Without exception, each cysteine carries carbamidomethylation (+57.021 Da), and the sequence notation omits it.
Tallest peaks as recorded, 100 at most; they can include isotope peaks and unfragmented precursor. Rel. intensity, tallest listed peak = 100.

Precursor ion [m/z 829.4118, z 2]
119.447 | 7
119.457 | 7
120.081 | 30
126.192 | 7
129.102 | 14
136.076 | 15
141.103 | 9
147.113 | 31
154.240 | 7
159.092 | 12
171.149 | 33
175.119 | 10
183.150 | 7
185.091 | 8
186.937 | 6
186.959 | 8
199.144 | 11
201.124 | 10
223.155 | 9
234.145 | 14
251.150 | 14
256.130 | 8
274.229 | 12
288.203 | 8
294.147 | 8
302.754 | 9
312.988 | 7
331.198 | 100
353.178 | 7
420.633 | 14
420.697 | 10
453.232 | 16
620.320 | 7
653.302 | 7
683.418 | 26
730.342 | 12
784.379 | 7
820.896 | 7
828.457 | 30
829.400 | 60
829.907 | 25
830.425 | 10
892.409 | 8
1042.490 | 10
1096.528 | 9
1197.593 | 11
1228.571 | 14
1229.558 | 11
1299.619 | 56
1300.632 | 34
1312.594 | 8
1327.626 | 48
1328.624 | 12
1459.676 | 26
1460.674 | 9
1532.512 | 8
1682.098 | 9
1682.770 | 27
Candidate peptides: unidentified
Neutral mass: 1656.809 Da

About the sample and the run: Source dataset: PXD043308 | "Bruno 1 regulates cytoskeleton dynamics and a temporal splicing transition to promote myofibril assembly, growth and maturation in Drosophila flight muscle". Sample source (organism): Drosophila melanogaster. Experimental condition: material: flight muscle. The protein sample was treated with trypsin for digestion. Peptides were fragmented with HCD and the spectra were recorded on Q Exactive HF.